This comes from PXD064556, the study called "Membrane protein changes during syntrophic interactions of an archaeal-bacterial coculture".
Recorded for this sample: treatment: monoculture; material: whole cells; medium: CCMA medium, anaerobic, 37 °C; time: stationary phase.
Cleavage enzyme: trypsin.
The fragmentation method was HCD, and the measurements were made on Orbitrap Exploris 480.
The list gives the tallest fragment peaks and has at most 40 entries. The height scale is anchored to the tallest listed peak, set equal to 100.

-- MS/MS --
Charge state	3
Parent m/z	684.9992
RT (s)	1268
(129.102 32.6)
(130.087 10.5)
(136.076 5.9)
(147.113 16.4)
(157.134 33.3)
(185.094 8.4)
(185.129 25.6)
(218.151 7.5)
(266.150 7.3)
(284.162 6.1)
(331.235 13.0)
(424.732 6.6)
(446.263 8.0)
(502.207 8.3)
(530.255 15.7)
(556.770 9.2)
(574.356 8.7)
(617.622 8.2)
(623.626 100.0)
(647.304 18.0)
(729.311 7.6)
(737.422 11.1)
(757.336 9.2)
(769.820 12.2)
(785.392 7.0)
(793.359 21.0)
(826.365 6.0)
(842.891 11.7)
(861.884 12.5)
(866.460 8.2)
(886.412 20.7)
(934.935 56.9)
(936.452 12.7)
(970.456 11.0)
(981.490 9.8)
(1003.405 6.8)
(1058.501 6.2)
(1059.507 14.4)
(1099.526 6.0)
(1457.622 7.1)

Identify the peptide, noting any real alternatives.
- IAPSVKDDDMDEYKDLAK (very strong, 99%)

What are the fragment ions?
- y1 +K, 147.113
- y2 +A, 218.151
- y3 +L, 331.235
- y4 +D, 446.263
- y5 +K, 574.356
- y6 +Y, 737.422
- y7 +E, 866.460
- y8 +D, 981.490
- y9^2 +M, 556.770
- y12 +DDD, 1457.622
- y12^2, 729.311
- y13^2 +K, 793.359
- y14^2 +V, 842.891
- y15^2 +S, 886.412
- y16^2 +P, 934.935
- y16^3, 623.626
- y17^2 +A, 970.456
- y17^3, 647.304
- b2 +IA, 185.129
- b15^2, 861.884
- y1-18, 129.102
- y1-17, 130.087
- y7-18^2, 424.732
- a2, 157.134
- internal PS, 185.094
- internal PSV-18, 266.150
- internal PSV, 284.162
- Imm-Y, 136.076